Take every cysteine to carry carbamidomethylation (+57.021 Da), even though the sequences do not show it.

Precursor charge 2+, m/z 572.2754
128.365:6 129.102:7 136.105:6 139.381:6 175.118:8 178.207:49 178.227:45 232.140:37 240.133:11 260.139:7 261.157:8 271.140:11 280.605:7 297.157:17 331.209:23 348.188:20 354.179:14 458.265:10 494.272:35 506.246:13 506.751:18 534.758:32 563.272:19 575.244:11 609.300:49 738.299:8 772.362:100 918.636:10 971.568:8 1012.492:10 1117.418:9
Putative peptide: EK(+114.04)YDYVGR
Confidence in the match: 99%
Chemical formula: C50H74N14O17 | Theoretical neutral mass: 1142.5356 Da | Precursor error: +0.5 ppm | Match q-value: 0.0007 | Protein: Membrane-associated progesterone receptor component 2 (PGRMC2, O15173) | Organism: Homo sapiens | Order not fixed by the main ion series: E1-K2
Peak identities: y1 175.12, y2 232.14, y3 331.21, b2-H2O 354.18, y4 494.27, parent-H2O 2+ 563.27, y5 609.30, y6 772.36

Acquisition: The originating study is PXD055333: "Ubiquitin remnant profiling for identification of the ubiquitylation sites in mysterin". Sample source (organism): Homo sapiens. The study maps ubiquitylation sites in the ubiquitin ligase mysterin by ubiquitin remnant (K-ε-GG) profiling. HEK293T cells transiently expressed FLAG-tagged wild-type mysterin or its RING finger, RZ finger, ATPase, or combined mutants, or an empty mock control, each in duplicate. Experimental condition: strain: HEK293T; material: cells; genotype: mysterin RZ finger mutant (H4509A) overexpression; extract: K-ε-GG ubiquitin remnant peptide enrichment. For digestion, trypsin was used. Instrument and fragmentation method: Orbitrap Fusion Lumos, HCD.